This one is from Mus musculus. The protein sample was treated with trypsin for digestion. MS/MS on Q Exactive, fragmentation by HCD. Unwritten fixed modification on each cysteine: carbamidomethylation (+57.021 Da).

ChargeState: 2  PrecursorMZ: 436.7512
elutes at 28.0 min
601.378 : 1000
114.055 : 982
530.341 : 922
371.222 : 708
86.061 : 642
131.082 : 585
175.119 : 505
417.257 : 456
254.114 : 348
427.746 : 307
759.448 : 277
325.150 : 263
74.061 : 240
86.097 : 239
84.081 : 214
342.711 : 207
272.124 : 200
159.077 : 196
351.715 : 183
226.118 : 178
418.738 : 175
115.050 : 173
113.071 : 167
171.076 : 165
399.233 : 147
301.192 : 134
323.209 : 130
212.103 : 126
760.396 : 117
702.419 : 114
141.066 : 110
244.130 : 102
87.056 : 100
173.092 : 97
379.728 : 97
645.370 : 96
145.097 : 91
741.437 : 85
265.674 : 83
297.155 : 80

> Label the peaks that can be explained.
immonium T (74.06), a1 (86.06), immonium L/I (86.10), b1 (114.06), GT-CO internal (131.08), GT-H2O internal (141.07), TA-CO internal (145.10), GT internal (159.08), b2 (171.08), TA internal (173.09), y1 (175.12), a3 (244.13), b3-H2O (254.11), b3 (272.12), y4 2+ (301.19), b4-H2O (325.15), y5-H2O 2+ (342.71), y5 2+ (351.72), y6-H2O 2+ (371.22), y2 (417.26), precursor-H2O 2+ (427.75), y3 (530.34), y4 (601.38), y5 (702.42), y6-H2O (741.44), y6 (759.45)

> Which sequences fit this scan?
[Acetyl]-AGTALK[GG]R
How sure: 99%
Other contenders: n/a

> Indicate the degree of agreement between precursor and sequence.
With a calculated m/z of 436.7511, the error comes to +0.3 ppm.

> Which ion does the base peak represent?
The ion y4 gives the peak at m/z 601.378; it corresponds to the last 4 residues (ALKR), charge 1+.